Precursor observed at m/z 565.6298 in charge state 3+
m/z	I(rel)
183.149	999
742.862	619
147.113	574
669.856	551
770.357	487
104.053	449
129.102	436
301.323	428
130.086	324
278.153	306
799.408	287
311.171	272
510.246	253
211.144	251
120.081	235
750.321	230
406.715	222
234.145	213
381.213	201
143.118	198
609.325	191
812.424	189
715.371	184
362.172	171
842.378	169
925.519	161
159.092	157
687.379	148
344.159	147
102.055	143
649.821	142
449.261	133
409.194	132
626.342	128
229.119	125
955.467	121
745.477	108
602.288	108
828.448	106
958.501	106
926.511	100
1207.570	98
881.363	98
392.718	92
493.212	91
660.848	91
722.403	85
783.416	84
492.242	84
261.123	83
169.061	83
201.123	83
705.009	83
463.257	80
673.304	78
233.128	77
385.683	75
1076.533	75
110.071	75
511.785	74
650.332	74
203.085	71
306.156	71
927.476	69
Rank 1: PLWMRQIPYTMMK
Chance of being right: 90%
Precursor error: +10.0 ppm; Backbone bonds with an ion: 10 of 12; From protein: Solute carrier family 25 member 3 (Slc25a3, Q8VEM8); Organism: Mus musculus; Neutral mass: 1693.868 Da; Specificity: one end was not made by the enzyme
Matched peaks:
ion	m/z
a2	183.15
y11^2	742.86
y1	147.11
y6	770.36
M immonium	104.05
y1-H2O	129.10
y1-NH3	130.09
y2	278.15
y12^2	799.41
y4	510.25
b2	211.14
b6^2	406.72
b6	812.42
int. PYT	362.17
W immonium	159.09
int. PYT-H2O	344.16
y10^2	649.82
y3	409.19
int. WMRQ	602.29
y4-NH3	493.21
y2-NH3	261.12
b7^2	463.26
y5	673.30
y6^2	385.68
b8^2	511.79

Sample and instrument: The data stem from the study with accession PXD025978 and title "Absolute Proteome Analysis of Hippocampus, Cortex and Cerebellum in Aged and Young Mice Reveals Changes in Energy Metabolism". The sample was prepared from Mus musculus. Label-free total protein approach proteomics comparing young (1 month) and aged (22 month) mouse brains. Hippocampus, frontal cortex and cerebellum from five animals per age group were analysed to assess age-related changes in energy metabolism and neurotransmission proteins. Recorded for this sample: strain: C57BL/10J; extract: SDS lysate, MED FASP LysC and trypsin digest. Enzymatic digestion was performed using trypsin. Precursors were fragmented using HCD; instrument: Q Exactive HF.